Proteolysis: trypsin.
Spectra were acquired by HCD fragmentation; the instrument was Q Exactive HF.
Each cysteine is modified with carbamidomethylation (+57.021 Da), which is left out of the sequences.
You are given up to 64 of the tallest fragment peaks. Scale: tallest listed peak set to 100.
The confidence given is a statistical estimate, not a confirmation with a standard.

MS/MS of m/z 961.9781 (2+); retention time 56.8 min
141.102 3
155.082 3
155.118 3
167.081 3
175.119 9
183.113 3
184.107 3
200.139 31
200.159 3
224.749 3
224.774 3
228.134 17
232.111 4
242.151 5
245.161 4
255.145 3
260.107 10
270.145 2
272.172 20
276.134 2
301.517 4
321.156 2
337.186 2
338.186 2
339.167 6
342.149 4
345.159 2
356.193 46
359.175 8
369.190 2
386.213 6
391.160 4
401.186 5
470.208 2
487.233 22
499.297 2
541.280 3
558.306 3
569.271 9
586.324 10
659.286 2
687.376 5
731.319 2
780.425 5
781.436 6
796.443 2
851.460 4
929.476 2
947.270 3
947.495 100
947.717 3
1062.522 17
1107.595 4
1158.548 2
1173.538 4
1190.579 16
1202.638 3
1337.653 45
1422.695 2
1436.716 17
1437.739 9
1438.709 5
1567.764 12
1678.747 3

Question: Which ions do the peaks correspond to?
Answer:
175.119: y1 +R
272.172: y2 +P
386.213: y3 +N
499.297: y4 +L
687.376: y6 +TS
947.495: y8 +PY
1062.522: y9 +D
1190.579: y10 +Q
1337.653: y11 +F
1436.716: y12 +V
1567.764: y13 +M
228.134: b2 +NI
356.193: b3 +Q
487.233: b4 +M
255.145: y2-NH3
369.190: y3-NH3
929.476: y8-H2O
338.186: b3-H2O
339.167: b3-NH3
470.208: b4-NH3
569.271: b5-NH3
200.139: a2
232.111: int QM-CO
242.151: int IQ
260.107: int QM
276.134: int FQ
359.175: int QMV
391.160: int FQD

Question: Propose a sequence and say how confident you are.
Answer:
* NIQMVFQDPYTSLNPR | 99%